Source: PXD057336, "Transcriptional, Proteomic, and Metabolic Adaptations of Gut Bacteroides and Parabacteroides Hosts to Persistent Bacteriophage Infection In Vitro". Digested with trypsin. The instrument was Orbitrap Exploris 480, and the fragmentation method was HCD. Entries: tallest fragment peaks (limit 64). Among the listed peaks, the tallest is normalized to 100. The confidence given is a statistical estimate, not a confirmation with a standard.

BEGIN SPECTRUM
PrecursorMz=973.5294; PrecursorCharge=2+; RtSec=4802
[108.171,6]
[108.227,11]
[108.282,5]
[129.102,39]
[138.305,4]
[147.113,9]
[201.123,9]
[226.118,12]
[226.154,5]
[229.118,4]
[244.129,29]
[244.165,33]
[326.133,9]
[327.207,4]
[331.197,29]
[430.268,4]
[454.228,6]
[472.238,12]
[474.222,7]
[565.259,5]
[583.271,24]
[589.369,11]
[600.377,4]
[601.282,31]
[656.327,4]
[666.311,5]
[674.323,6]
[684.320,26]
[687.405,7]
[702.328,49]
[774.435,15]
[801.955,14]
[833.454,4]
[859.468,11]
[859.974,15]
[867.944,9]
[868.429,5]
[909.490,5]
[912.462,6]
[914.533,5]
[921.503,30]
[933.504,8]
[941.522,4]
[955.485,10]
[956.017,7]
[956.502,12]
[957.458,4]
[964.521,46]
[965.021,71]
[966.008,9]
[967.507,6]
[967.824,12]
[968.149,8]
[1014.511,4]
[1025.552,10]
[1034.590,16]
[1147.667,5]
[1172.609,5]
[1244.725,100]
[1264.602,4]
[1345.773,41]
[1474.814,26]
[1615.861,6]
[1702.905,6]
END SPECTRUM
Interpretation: EVDKETPIIFSSGLVSPK, probability 99%
Modifications: none
Mass error: +1.8 ppm
Share of listed intensity explained: 80%
Cleavages seen: 15 of 17
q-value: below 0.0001
Measured neutral mass: 1945.044 Da
Peak assignments: y12 (1244.725), parent-NH3²⁺ (965.021), b6 (702.328), parent-H2O²⁺ (964.521), y13 (1345.773), y1-H2O (129.102), y2 (244.165), b5 (601.282), y9 (921.503), y3 (331.197), internal DK (244.129), b6-H2O (684.320), y14 (1474.814), b5-H2O (583.271), y10 (1034.590), y8 (774.435), y16²⁺ isotope (859.974), y15²⁺ (801.955), b4 (472.238), y16²⁺ (859.468), b9 (1025.552), y1 (147.113), a2 (201.123), b3-H2O (326.133), internal DKET (474.222), y7 (687.405), b16 (1702.905), b4-H2O (454.228), b8 (912.462), b15 (1615.861), b10 (1172.609), y11 (1147.667), y2-H2O (226.154), b2 (229.118), y4 (430.268), y6 (600.377)